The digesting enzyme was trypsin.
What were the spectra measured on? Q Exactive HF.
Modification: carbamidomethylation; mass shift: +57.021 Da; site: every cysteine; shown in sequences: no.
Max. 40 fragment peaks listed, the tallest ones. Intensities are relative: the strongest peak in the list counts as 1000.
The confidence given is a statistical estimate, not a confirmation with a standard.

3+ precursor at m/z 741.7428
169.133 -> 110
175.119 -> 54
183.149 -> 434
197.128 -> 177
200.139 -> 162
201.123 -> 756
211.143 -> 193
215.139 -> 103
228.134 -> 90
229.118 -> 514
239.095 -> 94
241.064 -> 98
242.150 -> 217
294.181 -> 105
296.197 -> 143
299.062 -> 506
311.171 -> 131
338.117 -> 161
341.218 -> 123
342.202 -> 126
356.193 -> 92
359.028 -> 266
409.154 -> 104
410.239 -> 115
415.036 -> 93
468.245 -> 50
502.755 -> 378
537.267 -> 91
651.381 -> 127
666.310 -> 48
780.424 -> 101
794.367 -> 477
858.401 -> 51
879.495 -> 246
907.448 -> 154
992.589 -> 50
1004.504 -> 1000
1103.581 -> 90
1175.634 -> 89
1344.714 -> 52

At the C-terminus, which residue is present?
Lysine [K].

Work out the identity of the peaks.
- y2, 294.18
- y4, 537.27
- y5, 666.31
- y7, 794.37
- y8, 907.45
- y9, 1004.50
- y9^2, 502.76
- y10, 1103.58
- y12, 1344.71
- b2, 229.12
- b3, 342.20
- b8, 780.42
- b9, 879.50
- a2, 201.12
- int. PV-CO, 169.13
- int. PI-CO, 183.15
- int. PV, 197.13
- int. QV-CO, 200.14
- int. PI, 211.14
- int. QV, 228.13
- int. IQ, 242.15
- int. PVV, 296.20
- int. NPV, 311.17
- int. VIQ, 341.22
- int. LGAN, 356.19
- int. NPVV, 410.24
- int. PIGAE, 468.25

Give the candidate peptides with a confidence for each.
DILGANPVVIQVPIGAEENFK
How sure: confident, 99%